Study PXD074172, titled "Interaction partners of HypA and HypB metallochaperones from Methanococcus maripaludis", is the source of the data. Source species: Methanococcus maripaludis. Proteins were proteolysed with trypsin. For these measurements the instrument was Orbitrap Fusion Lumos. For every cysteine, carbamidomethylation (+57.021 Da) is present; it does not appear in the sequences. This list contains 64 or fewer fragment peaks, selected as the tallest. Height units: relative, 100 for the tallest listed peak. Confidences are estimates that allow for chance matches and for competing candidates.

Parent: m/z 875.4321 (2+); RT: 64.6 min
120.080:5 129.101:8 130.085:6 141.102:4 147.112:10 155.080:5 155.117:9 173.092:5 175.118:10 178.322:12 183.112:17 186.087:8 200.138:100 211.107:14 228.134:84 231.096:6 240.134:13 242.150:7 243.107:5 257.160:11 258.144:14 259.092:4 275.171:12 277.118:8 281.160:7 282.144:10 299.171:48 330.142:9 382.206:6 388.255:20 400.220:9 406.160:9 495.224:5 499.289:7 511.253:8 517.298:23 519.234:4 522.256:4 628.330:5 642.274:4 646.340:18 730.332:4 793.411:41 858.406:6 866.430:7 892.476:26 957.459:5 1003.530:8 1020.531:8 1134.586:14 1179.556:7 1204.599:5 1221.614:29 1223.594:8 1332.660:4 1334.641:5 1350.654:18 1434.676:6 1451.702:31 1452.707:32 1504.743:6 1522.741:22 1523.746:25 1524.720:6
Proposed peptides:
1. NLATESNQVFEELQK (0.99)
Calculated monoisotopic mass: 1748.8581 Da | Error: -4.8 ppm | From protein: Uncharacterized protein (MMP0332, Q6M0D9) | Organism: Methanococcus maripaludis | Measured neutral mass: 1748.850 Da | Order taken from the database: N1-L2
Assigned peaks:
mz,ion
200.138,a2
228.134,b2
299.171,b3
793.411,y6
1452.707,y12 iso1
1451.702,y12
1221.614,y10
892.476,y7
1523.746,y13 iso1
517.298,y4
1522.741,y13
388.255,y3
1350.654,y11
646.340,y5
1134.586,y9
258.144,y2-NH3
211.107,b2-NH3
275.171,y2
257.160,y2-H2O
282.144,b3-NH3
147.112,y1
400.220,b4
330.142,SNQ internal
406.160,FEE internal
1020.531,y8
277.118,FE internal
129.101,y1-H2O
511.253,b5-H2O
281.160,b3-H2O
866.430,parent-H2O++
499.289,y4-H2O
242.150,LQ internal
858.406,b8
231.096,TE internal
130.085,y1-NH3
1434.676,y12-NH3
382.206,b4-H2O
1504.743,y13-H2O
120.080,Imm-F
243.107,NQ internal
957.459,b9
1204.599,y10-NH3
628.330,y5-H2O
173.092,AT internal
155.080,AT-H2O internal
1332.660,y11-H2O
730.332,b7
259.092,EE internal